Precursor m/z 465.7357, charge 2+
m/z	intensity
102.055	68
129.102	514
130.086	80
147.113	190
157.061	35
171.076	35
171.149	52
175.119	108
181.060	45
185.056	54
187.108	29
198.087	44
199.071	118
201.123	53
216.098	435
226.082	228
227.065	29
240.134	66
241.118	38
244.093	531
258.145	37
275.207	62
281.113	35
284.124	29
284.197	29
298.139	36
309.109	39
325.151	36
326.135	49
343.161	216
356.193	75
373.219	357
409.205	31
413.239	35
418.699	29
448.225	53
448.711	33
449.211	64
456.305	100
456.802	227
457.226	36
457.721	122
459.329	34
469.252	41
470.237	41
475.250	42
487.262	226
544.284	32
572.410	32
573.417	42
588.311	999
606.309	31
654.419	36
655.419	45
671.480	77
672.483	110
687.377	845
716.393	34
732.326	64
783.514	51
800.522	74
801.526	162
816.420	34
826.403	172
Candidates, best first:
  NEVTNPTR | very strong
Chemical formula: C37H63N13O15; Calculated mass: 929.4567 Da; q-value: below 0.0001; From protein: DUF1667 domain-containing protein (WMQ36_23555, A0ABV1DC34); Location: 43-50
Peaks accounted for:
imm. E: 102.055
y1: 175.119
int. VT: 201.123
a2: 216.098
b2-H2O: 226.082
b2-NH3: 227.065
b2: 244.093
b3-H2O: 325.151
b3-NH3: 326.135
b3: 343.161
y3-NH3: 356.193
y3: 373.219
p-NH3++: 457.226
y4-H2O: 469.252
y4-NH3: 470.237
y4: 487.262
y5: 588.311
y6: 687.377
y7: 816.420
Apparently also in the isolation window: KEVIALKK [z=2] - y1 147.113, b2 258.145, y2 275.207, y4 459.329, y5 572.410, b6 654.419, y6 671.480, y7 800.522

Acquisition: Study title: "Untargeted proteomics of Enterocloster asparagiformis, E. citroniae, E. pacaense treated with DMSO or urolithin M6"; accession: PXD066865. The sample: material: cell lysate; treatment: vehicle (DMSO); time: 4 h. The protease used was trypsin. The instrument was Orbitrap Fusion.